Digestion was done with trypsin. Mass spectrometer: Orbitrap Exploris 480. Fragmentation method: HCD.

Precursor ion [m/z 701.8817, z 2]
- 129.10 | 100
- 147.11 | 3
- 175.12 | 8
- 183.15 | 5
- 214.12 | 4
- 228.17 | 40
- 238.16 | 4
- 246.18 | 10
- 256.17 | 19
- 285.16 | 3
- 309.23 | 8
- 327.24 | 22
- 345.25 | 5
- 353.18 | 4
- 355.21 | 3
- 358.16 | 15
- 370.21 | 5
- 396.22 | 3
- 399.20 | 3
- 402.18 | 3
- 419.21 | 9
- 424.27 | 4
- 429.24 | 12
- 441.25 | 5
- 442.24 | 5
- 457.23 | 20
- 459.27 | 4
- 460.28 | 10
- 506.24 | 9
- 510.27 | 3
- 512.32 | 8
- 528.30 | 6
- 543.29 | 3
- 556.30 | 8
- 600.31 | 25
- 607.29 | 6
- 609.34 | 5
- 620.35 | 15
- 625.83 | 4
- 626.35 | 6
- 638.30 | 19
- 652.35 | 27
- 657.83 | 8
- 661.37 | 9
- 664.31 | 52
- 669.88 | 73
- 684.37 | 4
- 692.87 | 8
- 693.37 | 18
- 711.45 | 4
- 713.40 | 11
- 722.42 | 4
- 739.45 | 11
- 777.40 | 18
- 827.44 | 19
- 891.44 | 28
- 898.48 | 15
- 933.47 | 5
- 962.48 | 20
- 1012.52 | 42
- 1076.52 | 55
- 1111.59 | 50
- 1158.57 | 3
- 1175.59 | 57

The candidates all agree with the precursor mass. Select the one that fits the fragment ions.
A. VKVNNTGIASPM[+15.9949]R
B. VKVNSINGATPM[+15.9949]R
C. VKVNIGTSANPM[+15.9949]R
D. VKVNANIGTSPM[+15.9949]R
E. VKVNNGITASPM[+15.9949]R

D, peptide VKVNANIGTSPM[+15.9949]R. b and y ions matched in the spectrum: 10 for A, 9 for B, 8 for C, 15 for D and 9 for E.

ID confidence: secure
Ions assigned: 175.12 (y1) | 214.12 (internal-VN) | 228.17 (b2) | 285.16 (internal-VNA) | 309.23 (b3-H2O) | 327.24 (b3) | 355.21 (y3-CH4SO) | 399.20 (internal-VNAN) | 402.18 (y3-NH3) | 419.21 (y3) | 442.24 (y4-CH4SO) | 506.24 (y4) | 512.32 (b5) | 543.29 (y5-CH4SO) | 600.31 (y6-CH4SO) | 607.29 (y5) | 609.34 (b6-NH3) | 620.35 (y12-CH4SO^2) | 652.35 (y12^2) | 664.31 (y6) | 669.88 (p-CH4SO^2) | 692.87 (p-H2O^2) | 693.37 (p-NH3^2) | 711.45 (a7) | 713.40 (y7-CH4SO) | 722.42 (b7-NH3) | 739.45 (b7) | 777.40 (y7) | 827.44 (y8-CH4SO) | 891.44 (y8) | 898.48 (y9-CH4SO) | 962.48 (y9) | 1012.52 (y10-CH4SO) | 1076.52 (y10) | 1111.59 (y11-CH4SO) | 1158.57 (y11-NH3) | 1175.59 (y11)